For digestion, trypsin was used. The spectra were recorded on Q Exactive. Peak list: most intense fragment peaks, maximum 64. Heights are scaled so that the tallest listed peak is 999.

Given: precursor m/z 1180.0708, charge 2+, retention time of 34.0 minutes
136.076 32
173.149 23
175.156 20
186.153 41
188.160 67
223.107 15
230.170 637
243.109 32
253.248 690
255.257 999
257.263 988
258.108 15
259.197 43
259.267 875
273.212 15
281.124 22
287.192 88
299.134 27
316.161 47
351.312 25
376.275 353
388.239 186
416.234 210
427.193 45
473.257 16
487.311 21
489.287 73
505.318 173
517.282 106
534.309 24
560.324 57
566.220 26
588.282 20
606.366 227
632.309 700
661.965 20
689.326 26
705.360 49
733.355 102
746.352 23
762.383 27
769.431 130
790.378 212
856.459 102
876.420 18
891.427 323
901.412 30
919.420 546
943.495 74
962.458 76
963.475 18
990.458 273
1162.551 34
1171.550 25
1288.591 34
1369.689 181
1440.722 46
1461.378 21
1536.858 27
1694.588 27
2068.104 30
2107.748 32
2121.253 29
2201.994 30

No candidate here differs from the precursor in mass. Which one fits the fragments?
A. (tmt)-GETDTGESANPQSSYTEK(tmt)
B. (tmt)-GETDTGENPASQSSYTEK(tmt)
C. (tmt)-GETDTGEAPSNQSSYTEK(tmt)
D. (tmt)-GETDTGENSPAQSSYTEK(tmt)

The peptide is (tmt)-GETDTGEAPSNQSSYTEK(tmt) (C).

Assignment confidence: confident
Annotated peaks: {"imm(Y)": 136.076, "intact tag": 230.170, "int NQ": 243.109, "int GEA": 258.108, "a1": 259.197, "int PSN-H2O": 281.124, "b1": 287.192, "int PSN": 299.134, "y1": 376.275, "a2": 388.239, "b2": 416.234, "int PSNQ": 427.193, "y2-H2O": 487.311, "a3": 489.287, "y2": 505.318, "b3": 517.282, "y3": 606.366, "b4": 632.309, "a5": 705.360, "b5": 733.355, "a6": 762.383, "y4": 769.431, "b6": 790.378, "y5": 856.459, "a7": 891.427, "b7-H2O": 901.412, "b7": 919.420, "y6": 943.495, "a8": 962.458, "b8": 990.458, "parent-NH3++": 1171.550, "b11": 1288.591, "y10": 1369.689, "y11": 1440.722}